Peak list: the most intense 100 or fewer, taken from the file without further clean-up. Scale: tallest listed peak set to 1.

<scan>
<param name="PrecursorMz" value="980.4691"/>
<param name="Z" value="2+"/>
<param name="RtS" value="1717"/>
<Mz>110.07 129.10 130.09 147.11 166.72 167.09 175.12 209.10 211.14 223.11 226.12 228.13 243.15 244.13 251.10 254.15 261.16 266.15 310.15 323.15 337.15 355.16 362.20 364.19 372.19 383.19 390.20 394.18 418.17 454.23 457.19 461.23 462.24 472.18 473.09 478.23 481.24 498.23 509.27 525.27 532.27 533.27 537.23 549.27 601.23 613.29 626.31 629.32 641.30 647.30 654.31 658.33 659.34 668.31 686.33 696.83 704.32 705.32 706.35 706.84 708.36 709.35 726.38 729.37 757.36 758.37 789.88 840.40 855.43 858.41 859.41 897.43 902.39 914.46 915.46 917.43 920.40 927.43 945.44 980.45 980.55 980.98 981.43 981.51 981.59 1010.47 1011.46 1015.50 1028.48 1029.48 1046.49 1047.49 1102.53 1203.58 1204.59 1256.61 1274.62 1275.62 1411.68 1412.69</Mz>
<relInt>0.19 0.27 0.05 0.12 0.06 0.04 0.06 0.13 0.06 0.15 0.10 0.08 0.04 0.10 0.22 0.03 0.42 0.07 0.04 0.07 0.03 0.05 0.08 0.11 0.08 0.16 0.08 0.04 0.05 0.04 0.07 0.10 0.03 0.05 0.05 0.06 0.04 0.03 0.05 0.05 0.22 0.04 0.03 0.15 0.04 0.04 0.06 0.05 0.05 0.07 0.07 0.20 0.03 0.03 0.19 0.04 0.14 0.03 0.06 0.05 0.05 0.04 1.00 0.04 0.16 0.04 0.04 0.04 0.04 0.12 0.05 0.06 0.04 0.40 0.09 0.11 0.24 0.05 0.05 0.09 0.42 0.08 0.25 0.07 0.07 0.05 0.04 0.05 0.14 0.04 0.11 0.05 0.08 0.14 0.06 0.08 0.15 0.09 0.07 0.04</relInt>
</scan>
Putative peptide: SYINAHATSTPLGDAAENK (99%)
Modifications: none; Chemical formula: C83H130N24O31; Precursor mass error: -5.0 ppm; Share of listed intensity explained: 61%; Backbone bonds with an ion: 16 of 18; Protein match: 3-oxoacyl-[acyl-carrier-protein] synthase, mitochondrial (OXSM, Q9NWU1); Residues: 343-361; Protein's organism: Homo sapiens; Precursor neutral mass: 1958.924 Da; Order not fixed by the main ion series: S1-Y2, P11-L12
Fragment annotation:
110.07  imm(H)
129.10  y1-H2O
130.09  y1-NH3
147.11  y1
209.10  internal AH
211.14  internal PL
223.11  a2
228.13  internal IN
243.15  y2-H2O
244.13  y2-NH3
251.10  b2
261.16  y2
310.15  internal HAT
323.15  internal NAH
364.19  b3
372.19  y3-H2O
383.19  internal PLGD
390.20  y3
394.18  internal NAHA
454.23  internal PLGDA
461.23  y4
462.24  internal YINA
478.23  b4
525.27  internal PLGDAA
532.27  y5
533.27  y5 M+1
549.27  b5
647.30  y6
658.33  a6
659.34  a6 M+1
668.31  b6-H2O
686.33  b6
704.32  y7
705.32  y7 M+1
706.35  y14++
729.37  a7
757.36  b7
758.37  b7 M+1
789.88  y16-H2O++
840.40  b8-H2O
855.43  y17++
858.41  b8
859.41  b8 M+1
897.43  y9-NH3
914.46  y9
915.46  y9 M+1
927.43  b9-H2O
945.44  b9
1015.50  y10
1028.48  b10-H2O
1029.48  b10-H2O M+1
1046.49  b10
1047.49  b10 M+1
1102.53  y11
1203.58  y12
1204.59  y12 M+1
1256.61  b12
1274.62  y13
1275.62  y13 M+1
1411.68  y14
1412.69  y14 M+1

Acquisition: This one is from Homo sapiens. Sample details: clinical group: histologically normal; time: adult; material: liver; extract: basic reversed-phase peptide fractionation; method: basic reversed-phase fractionation, LTQ Orbitrap Velos; fraction: 15. Tandem mass spectra were obtained by HCD.